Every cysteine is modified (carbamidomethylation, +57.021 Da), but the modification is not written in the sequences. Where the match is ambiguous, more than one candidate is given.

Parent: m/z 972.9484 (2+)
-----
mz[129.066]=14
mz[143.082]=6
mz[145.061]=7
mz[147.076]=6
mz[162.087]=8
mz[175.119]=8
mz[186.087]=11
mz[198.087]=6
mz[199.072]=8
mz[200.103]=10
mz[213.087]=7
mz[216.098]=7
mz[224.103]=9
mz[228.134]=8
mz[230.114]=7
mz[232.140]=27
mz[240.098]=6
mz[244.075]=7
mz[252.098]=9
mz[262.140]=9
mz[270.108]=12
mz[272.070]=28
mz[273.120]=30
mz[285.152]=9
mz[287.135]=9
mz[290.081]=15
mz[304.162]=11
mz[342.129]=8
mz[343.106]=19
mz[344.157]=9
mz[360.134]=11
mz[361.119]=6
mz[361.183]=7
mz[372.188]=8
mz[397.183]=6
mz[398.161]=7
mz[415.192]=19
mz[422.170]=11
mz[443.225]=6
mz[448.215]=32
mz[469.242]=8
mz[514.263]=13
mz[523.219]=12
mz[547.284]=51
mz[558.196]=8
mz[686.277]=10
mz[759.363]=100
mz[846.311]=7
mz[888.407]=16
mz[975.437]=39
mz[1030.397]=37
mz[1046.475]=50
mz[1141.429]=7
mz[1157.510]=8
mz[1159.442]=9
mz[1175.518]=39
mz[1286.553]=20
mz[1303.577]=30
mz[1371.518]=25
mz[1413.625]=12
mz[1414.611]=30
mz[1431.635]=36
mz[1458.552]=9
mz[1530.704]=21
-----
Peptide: AASGQVQQEASEPDVSEGR
Chance of being right: 0.99
Elemental formula: C77H125N25O34 | Error: +0.1 ppm | Cleavages seen: 16 of 18 | Precursor neutral mass: 1943.882 Da | Order not shown by the fragments: P13-D14
Ion assignments: b2 at 143.082, internal-SG at 145.061, y1 at 175.119, internal-GQ at 186.087, internal-ASG-H2O at 198.087, internal-PD at 213.087, internal-ASG at 216.098, internal-QV at 228.134, b3 at 230.114, y2 at 232.140, internal-SGQ at 273.120, b4 at 287.135, internal-EPD at 342.129, y3-NH3 at 344.157, y3 at 361.183, internal-SGQV at 372.188, b5-H2O at 397.183, b5 at 415.192, y4 at 448.215, b6 at 514.263, y5 at 547.284, y7 at 759.363, y8 at 888.407, y9 at 975.437, y10 at 1046.475, y11-H2O at 1157.510, y11 at 1175.518, y12-NH3 at 1286.553, y12 at 1303.577, y13-H2O at 1413.625, y13-NH3 at 1414.611, y13 at 1431.635, y14 at 1530.704

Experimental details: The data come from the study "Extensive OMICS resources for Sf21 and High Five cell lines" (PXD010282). Species listed for the study: Spodoptera frugiperda and Trichoplusia ni. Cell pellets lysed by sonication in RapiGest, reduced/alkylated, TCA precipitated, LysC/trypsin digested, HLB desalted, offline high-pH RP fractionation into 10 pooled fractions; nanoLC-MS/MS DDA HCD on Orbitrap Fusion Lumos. Experimental condition: strain: Sf21; material: cells; extract: tryptic peptides, high pH reversed-phase prefractionated; method: MaxQuant Andromeda peak list, HCD FTMS. Protease used: trypsin. Multiply charged fragments may be listed at their singly charged m/z, since the data were charge-deconvoluted.